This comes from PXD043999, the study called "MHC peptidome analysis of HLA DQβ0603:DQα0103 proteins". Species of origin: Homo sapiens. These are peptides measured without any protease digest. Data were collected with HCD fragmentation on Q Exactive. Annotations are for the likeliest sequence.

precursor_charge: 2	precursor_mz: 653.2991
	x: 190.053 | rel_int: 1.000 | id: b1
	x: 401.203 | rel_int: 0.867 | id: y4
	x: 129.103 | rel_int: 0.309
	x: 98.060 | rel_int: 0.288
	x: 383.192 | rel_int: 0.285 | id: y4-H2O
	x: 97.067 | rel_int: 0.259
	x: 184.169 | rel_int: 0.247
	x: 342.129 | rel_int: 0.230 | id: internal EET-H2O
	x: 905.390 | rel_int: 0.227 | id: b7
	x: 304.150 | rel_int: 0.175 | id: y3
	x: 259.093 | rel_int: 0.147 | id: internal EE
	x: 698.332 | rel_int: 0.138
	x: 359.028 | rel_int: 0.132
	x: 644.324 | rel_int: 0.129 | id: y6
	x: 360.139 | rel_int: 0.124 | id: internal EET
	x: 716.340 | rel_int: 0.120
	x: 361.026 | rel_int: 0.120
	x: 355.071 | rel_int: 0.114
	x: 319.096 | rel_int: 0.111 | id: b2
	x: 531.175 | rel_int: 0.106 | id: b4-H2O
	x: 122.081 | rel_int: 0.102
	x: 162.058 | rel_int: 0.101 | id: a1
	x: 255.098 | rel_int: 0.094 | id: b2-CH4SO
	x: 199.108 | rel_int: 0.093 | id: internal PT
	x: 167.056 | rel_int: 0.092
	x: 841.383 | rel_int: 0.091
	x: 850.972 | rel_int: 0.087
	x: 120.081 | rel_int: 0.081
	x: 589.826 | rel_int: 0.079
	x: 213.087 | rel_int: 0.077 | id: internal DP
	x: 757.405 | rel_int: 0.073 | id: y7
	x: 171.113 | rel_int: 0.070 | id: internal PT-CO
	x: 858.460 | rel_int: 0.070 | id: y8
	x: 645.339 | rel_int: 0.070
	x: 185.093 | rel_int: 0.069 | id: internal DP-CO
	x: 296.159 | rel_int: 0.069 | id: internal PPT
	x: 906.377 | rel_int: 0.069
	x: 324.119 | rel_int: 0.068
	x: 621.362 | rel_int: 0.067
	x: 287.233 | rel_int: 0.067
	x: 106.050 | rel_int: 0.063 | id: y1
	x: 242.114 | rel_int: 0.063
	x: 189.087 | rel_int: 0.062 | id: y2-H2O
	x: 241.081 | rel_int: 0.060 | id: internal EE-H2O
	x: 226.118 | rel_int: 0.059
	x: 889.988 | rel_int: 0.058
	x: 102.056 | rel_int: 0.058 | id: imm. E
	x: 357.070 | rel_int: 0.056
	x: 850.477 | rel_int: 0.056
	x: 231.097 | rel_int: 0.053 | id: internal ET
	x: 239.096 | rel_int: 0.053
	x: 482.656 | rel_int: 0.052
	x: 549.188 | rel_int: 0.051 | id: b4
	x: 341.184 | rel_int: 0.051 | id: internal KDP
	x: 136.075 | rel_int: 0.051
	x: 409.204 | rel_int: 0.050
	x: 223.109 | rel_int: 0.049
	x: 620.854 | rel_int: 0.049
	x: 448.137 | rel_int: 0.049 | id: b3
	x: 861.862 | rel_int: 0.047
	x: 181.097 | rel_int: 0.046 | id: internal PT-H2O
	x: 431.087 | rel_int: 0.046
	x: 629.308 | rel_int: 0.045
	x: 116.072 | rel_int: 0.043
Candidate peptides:
  (+42.01)-M(+15.99)EETIKDPPTS, probability 99%
Error: +2.3 ppm | Intensity explained: 58% | Backbone bonds with an ion: 8 of 10 | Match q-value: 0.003 | Source protein: Calcium-binding and coiled-coil domain-containing protein 2 (CALCOCO2, Q13137) | Residues: 1-11 | Organism: Homo sapiens | Residues the ladder does not order: K6-D7, P9-T10